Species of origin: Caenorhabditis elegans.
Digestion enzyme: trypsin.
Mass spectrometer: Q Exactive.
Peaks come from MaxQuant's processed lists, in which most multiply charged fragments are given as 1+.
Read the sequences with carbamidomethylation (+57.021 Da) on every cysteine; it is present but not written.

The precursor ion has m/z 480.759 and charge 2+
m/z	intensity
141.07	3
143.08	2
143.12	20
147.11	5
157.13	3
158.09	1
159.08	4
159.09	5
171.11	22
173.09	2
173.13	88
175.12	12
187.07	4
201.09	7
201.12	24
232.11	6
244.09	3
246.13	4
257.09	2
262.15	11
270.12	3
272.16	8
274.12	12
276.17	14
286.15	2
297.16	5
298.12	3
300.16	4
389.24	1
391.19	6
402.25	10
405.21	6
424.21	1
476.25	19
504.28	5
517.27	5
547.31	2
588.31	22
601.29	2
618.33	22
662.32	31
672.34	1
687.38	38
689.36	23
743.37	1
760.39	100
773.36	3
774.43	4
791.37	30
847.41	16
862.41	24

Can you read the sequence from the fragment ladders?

Neutral mass 959.503 Da (precursor m/z 480.759, 2+).

Take water plus a proton (19.018) as the start and read the y series from the C-terminus:
y1 175.12: +156.10 = R
y2 262.15: +87.03 = S
y3 391.19: +129.04 = E
y4 504.28: +113.09 = L/I
y5 618.33: +114.05 = N
y6 689.36: +71.03 = A
y7 760.39: +71.03 = A
What remains between the final y ion and the whole peptide (MH+)? 200.12 = possibly L/I + S, or T + V

We read the b series from the N-terminus, starting from a proton (1.007):
b2 201.12: +200.11 = possibly L/I + S, or T + V
b3 272.16: +71.04 = A

These singly charged ions give only part of the sequence: [200.11]AANLESR. L = Leu or Ile.

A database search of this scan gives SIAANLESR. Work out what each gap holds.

- SI: calculated 200.116, observed 200.11
The whole peptide comes to 959.504 Da, against 959.503 measured.

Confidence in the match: 99%
Explained peaks:
int AA: 143.08
y1-NH3: 158.09
a2: 173.13
y1: 175.12
b2: 201.12
y2: 262.15
b3: 272.16
y3: 391.19
y4: 504.28
y5-NH3: 601.29
y5: 618.33
y6-NH3: 672.34
y6: 689.36
y7-NH3: 743.37
y7: 760.39